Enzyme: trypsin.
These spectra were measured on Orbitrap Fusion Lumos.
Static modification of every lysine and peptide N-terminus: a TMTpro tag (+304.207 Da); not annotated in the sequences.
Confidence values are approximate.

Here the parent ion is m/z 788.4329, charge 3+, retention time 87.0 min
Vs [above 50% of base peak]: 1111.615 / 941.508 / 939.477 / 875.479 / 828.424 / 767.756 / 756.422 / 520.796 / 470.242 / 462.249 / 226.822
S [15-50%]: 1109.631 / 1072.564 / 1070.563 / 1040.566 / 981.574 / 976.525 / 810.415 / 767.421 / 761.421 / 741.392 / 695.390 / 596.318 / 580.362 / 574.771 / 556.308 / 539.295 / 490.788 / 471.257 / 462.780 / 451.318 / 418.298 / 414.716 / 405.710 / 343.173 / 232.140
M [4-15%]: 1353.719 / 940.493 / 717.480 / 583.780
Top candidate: MFTGSIVAIVTPM(+15.99)DEK
Est. probability: 50%
Next best: MFTGSIVALVTPM(+15.99)DEK (50%)
These differ only by I and L, which have the same mass.
Interpreted peaks, taking the likeliest candidate: y1 +K = 451.318, y2 +E = 580.362, y3 +D = 695.390, y5 +PM(+15.99) = 939.477, y5²⁺ = 470.242, b4 = 741.392, b5 +S = 828.424, b6 +I = 941.508, b8 +VA = 1111.615, y5-CH4SO = 875.479, y6-CH4SO = 976.525, b5-H2O = 810.415